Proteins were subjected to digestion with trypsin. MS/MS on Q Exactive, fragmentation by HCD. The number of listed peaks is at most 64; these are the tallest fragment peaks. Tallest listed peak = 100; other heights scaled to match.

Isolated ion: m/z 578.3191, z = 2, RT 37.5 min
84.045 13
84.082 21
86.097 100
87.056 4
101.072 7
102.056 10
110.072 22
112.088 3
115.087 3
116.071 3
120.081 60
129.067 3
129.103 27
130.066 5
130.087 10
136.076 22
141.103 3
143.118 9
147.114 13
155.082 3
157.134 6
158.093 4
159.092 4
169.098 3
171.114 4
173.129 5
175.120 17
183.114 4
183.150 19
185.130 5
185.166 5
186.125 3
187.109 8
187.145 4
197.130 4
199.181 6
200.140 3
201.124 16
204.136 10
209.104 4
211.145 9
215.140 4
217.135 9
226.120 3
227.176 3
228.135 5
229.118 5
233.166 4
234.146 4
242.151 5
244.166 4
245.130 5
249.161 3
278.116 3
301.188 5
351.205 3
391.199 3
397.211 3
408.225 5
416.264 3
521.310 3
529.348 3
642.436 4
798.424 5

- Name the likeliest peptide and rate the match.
  FPLYNLGFGK, probability 0.99

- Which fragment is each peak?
  Imm-K-NH3 84.082
Imm-L/I 86.097
Imm-N 87.056
Imm-F 120.081
y1-H2O 129.103
y1-NH3 130.087
Imm-Y 136.076
internal LG-CO 143.118
y1 147.114
internal LG 171.114
internal PL-CO 183.150
y2-H2O 186.125
y2-NH3 187.109
internal NL-CO 200.140
y2 204.136
internal PL 211.145
a2 217.135
internal NL 228.135
b2 245.130
internal YN 278.116
y3 351.205
y4-NH3 391.199
y4 408.225
y5 521.310
y7 798.424